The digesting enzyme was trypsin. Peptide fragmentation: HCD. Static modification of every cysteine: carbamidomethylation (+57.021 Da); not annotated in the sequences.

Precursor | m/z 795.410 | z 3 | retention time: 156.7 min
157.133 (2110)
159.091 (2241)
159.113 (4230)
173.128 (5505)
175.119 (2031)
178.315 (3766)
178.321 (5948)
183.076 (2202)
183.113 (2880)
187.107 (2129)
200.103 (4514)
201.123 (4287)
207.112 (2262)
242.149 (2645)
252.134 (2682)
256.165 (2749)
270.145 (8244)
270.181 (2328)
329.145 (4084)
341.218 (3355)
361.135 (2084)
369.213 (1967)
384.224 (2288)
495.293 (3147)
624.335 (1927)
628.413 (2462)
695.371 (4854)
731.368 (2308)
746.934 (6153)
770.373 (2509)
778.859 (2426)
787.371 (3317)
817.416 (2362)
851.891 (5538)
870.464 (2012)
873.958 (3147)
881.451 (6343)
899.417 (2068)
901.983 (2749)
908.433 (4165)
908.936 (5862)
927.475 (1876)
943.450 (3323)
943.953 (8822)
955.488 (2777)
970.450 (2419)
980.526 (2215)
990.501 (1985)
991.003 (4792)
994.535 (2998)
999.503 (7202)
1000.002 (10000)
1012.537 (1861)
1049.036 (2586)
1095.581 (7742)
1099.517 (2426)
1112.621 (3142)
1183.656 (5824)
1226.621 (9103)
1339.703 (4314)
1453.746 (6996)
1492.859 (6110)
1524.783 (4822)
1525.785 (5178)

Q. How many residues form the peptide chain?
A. 22 residues in total.

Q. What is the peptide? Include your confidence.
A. LSSVGSDTLANLMTLWAEGYKK - firm

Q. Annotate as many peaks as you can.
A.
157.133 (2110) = unassigned
159.091 (2241) = immonium W
159.113 (4230) = unassigned
173.128 (5505) = a2
175.119 (2031) = unassigned
178.315 (3766) = unassigned
178.321 (5948) = unassigned
183.076 (2202) = unassigned
183.113 (2880) = b2-H2O
187.107 (2129) = unassigned
200.103 (4514) = unassigned
201.123 (4287) = b2
207.112 (2262) = unassigned
242.149 (2645) = unassigned
252.134 (2682) = unassigned
256.165 (2749) = unassigned
270.145 (8244) = b3-H2O
270.181 (2328) = unassigned
329.145 (4084) = unassigned
341.218 (3355) = unassigned
361.135 (2084) = internal GSDT
369.213 (1967) = b4-H2O
384.224 (2288) = unassigned
495.293 (3147) = y4
624.335 (1927) = y5
628.413 (2462) = unassigned
695.371 (4854) = y6
731.368 (2308) = unassigned
746.934 (6153) = unassigned
770.373 (2509) = unassigned
778.859 (2426) = unassigned
787.371 (3317) = unassigned
817.416 (2362) = unassigned
851.891 (5538) = unassigned
870.464 (2012) = unassigned
873.958 (3147) = unassigned
881.451 (6343) = y7
899.417 (2068) = unassigned
901.983 (2749) = unassigned
908.433 (4165) = unassigned
908.936 (5862) = unassigned
927.475 (1876) = y16²⁺
943.450 (3323) = unassigned
943.953 (8822) = unassigned
955.488 (2777) = unassigned
970.450 (2419) = unassigned
980.526 (2215) = unassigned
990.501 (1985) = y18-H2O²⁺
991.003 (4792) = unassigned
994.535 (2998) = y8
999.503 (7202) = y18²⁺
1000.002 (10000) = y18²⁺ iso1
1012.537 (1861) = unassigned
1049.036 (2586) = y19²⁺
1095.581 (7742) = y9
1099.517 (2426) = unassigned
1112.621 (3142) = unassigned
1183.656 (5824) = unassigned
1226.621 (9103) = y10
1339.703 (4314) = y11
1453.746 (6996) = y12
1492.859 (6110) = unassigned
1524.783 (4822) = y13
1525.785 (5178) = y13 iso1

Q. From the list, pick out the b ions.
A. b2.

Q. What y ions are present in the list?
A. y4, y5, y6, y7, y8, y9, y10, y11, y12, y13, y16, y18 and y19.

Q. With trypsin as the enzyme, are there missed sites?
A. Yes, 1; the enzyme did not cut after K21.